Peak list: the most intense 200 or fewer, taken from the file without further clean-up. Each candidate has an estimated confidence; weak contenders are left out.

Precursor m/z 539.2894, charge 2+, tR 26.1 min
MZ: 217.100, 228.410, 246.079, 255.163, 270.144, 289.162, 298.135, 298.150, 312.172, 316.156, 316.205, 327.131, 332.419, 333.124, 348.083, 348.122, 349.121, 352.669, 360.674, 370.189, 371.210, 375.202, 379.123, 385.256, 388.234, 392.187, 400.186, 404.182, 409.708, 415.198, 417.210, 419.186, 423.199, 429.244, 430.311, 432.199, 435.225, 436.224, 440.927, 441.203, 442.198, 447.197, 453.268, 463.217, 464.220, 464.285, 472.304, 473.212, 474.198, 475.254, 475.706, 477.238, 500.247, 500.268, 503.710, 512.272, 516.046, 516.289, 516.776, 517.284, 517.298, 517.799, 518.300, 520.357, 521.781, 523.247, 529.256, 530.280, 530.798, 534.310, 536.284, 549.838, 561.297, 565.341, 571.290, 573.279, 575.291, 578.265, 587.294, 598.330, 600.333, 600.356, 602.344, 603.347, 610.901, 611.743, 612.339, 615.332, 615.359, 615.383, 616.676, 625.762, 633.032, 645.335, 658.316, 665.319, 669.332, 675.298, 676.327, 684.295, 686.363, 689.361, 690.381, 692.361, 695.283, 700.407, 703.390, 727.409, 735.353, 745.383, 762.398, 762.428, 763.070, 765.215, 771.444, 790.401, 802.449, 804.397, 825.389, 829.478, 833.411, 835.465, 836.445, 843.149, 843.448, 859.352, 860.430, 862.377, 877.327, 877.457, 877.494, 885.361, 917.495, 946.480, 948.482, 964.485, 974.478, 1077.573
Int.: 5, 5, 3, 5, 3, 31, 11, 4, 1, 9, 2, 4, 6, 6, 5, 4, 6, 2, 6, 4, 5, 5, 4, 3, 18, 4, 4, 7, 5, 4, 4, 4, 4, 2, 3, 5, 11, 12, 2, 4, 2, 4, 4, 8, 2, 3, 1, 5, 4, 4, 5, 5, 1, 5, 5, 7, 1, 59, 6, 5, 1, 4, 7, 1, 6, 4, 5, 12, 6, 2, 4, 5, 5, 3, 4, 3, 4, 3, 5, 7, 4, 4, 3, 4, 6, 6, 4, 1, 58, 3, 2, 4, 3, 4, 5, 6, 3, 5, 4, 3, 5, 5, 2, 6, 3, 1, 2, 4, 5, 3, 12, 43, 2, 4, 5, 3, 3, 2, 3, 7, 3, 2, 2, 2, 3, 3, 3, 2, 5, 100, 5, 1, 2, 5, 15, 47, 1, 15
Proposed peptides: {"LSDFVQVNR": 0.99}
Calculated mass: 1076.5615 Da | Protein: DNA gyrase subunit A (gyrA, Q57D40) | Protein positions: 658-666 | Order not shown by the fragments: N8-R9
Assigned peaks: 289.162: y2 | 316.156: b3 | 371.210: y3-NH3 | 375.202: internal-FVQ | 388.234: y3 | 435.225: a4 | 463.217: b4 | 464.220: b4 iso1 | 516.289: y4 | 530.280: precursor-H2O^2 | 598.330: y5-NH3 | 615.359: y5 | 762.428: y6 | 860.430: y7-NH3 | 877.457: y7 | 946.480: y8-H2O | 964.485: y8 | 1077.573: precursor

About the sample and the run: organism=Brucella abortus. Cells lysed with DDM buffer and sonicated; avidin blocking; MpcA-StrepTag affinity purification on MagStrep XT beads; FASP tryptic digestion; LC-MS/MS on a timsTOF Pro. Recorded for this sample: material: cell lysate; extract: Strep-tag affinity pull-down of MpcA (MagStrep XT beads). Cleavage enzyme: trypsin. Data acquired on timsTOF Pro.